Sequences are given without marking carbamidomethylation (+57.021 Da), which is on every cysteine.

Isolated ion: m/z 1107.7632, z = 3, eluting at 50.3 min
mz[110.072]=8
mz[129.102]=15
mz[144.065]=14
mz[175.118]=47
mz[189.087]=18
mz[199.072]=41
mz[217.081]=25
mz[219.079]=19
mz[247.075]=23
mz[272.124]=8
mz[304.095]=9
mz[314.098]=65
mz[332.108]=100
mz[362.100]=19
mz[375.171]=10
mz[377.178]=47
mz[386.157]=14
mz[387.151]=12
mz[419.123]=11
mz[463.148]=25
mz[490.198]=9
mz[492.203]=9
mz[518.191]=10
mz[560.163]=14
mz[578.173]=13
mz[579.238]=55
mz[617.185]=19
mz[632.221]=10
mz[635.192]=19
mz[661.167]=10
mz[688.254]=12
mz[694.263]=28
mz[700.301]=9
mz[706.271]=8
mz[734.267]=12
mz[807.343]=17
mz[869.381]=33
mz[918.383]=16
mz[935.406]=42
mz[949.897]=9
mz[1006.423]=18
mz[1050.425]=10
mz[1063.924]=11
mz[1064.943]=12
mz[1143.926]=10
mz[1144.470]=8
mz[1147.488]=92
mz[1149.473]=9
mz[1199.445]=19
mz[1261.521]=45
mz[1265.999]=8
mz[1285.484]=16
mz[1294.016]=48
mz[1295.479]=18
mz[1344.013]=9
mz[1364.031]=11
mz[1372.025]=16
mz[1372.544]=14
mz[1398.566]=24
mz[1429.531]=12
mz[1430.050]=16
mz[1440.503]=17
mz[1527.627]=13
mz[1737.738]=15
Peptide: DTDMDGVGDQCDNCPLEHNPDQLDSDSDR picked at isotope +1
Assignment confidence: moderate
Not ruled out: DTDMDGVGDQ(deam)CDNCPLEHNPDQLDSDSDR - very low
A deamidated peptide is hard to tell from a heavier isotope of the unmodified one.
Protein: Thrombospondin-1 (THBS1, P07996)
Position in protein: 823-851
Protein's organism: Homo sapiens
Measured neutral mass: 3320.268 Da (M+1 peak)
What each peak is for the first candidate: b3 = 332.108, y10 = 1147.488, b3-H2O = 314.098, y5 = 579.238, y22²⁺ = 1294.016, y3 = 377.178, y1 = 175.118, y11 = 1261.521, y8 = 935.406, b2-H2O = 199.072, y15²⁺ = 869.381, y6 = 694.263, b2 = 217.081, b4 = 463.148, y12 = 1398.566, internal DM = 247.075, internal DM-CO = 219.079, internal DMD = 362.100, y20-NH3²⁺ = 1199.445, b6 = 635.192, b6-H2O = 617.185, y17²⁺ = 1006.423, a2 = 189.087, y7 = 807.343, y22-NH3²⁺ = 1285.484, y24²⁺ = 1372.025, y8-NH3 = 918.383, y15 = 1737.738, b5-H2O = 560.163, y13 = 1527.627, b5 = 578.173, b7 = 734.267, internal DMDG = 419.123, y18²⁺ = 1063.924, y9 = 1050.425, y4 = 492.203, internal MDG = 304.095, internal DGV = 272.124, imm. H = 110.072, a7 = 706.271

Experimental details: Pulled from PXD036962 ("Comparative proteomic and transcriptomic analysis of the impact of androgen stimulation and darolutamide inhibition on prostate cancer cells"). Biological source: Homo sapiens. Sample conditions: strain: VCaP; material: prostate cancer cell line. Protein digestion was performed with trypsin. For these measurements the instrument was Q Exactive Plus and fragmentation was done by HCD.